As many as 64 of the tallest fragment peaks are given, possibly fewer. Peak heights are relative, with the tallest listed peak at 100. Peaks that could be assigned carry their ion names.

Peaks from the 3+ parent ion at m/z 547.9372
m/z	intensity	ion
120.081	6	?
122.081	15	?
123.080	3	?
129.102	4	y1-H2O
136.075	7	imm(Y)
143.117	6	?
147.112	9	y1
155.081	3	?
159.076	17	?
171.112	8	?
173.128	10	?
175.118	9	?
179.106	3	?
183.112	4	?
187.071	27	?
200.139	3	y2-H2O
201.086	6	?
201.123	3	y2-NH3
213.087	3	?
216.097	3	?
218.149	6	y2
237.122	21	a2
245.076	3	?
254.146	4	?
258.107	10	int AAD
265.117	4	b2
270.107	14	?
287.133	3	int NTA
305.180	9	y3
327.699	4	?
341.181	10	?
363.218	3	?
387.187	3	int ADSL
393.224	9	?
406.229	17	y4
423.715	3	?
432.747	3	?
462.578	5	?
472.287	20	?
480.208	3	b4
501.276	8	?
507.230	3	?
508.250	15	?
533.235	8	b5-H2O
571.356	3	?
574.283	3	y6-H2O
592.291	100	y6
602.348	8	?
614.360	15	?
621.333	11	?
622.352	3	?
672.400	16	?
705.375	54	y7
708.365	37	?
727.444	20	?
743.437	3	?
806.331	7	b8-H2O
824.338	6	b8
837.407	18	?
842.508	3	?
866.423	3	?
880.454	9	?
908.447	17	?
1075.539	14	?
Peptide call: TYNTAADSLLGETSAK, 99%
Modifications: none | Molecular formula: C69H112N18O28 | Explained intensity: 41% | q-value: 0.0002 | Source protein: Probable nucleolar protein 5-2 (NOP5-2, Q9MAB3) | Residues: 435-450 | Measured neutral mass: 1640.790 Da | Order not shown by the fragments: T1-Y2, N3-T4, A5-S8, G11-E12

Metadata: Organism: Arabidopsis thaliana. Co-immunoprecipitation with anti-YFP beads coupled to shotgun proteomics was used to identify proteins bound to the plastid protein MKIP1 in Arabidopsis lines expressing MKIP1-YFP, with untransformed wild-type (Col-0) plants as controls. Three independent experiments with multiple replicate plants were analysed separately. Sample conditions: strain: Col-0; extract: anti-YFP co-immunoprecipitate. Proteins were cut into peptides with trypsin. The data come from Q Exactive. Note that fragments of known charge are reported as if singly charged.